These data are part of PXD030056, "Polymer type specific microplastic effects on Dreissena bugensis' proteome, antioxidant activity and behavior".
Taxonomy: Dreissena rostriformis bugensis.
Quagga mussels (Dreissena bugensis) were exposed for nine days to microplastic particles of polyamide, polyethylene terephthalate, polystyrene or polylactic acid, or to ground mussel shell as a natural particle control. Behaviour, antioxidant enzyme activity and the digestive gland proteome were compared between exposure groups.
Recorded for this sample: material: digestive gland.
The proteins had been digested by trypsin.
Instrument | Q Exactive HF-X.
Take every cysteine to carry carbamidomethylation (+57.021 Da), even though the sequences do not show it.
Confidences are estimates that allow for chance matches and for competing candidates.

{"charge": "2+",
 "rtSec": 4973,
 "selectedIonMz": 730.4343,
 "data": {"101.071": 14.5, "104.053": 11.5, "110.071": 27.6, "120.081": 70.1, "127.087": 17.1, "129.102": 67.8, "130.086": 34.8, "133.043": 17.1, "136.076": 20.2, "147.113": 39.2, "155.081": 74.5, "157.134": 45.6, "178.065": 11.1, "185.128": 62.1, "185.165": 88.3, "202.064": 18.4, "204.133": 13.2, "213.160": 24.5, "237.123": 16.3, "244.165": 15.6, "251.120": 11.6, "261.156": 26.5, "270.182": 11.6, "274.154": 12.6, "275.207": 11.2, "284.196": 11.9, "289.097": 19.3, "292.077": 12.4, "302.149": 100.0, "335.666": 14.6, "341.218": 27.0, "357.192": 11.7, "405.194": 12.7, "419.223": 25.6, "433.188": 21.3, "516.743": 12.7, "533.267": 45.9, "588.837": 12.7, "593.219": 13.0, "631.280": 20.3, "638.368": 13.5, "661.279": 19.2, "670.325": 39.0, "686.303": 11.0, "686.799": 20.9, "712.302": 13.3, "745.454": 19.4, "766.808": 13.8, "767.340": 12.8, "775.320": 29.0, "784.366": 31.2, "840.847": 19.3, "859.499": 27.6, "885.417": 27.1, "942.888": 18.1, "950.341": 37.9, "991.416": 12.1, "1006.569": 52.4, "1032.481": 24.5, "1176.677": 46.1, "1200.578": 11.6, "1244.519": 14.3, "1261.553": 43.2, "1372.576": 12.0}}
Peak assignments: immonium F = 120.081 | y1-H2O = 129.102 | b2 = 185.128 | y9 = 1006.569 | y11 = 1176.677 | a2 = 157.134 | y1 = 147.113 | y1-NH3 = 130.086 | y8 = 859.499 | b4 = 341.218 | y7 = 745.454 | immonium Q = 101.071 | y12(2+) = 638.368 | y11(2+) = 588.837 | b3 = 284.196 | int LVG = 270.182 | y2 = 275.207
Sequence: ALVGLFNGQTALKK
Estimated confidence: confident
PTMs: none; Molecular formula: C67H114N18O18; Theoretical neutral mass: 1458.8558 Da; Share of listed intensity explained: 34%; Bond coverage: 8 of 13; Residues the ladder does not order: A1-L2, G8-L12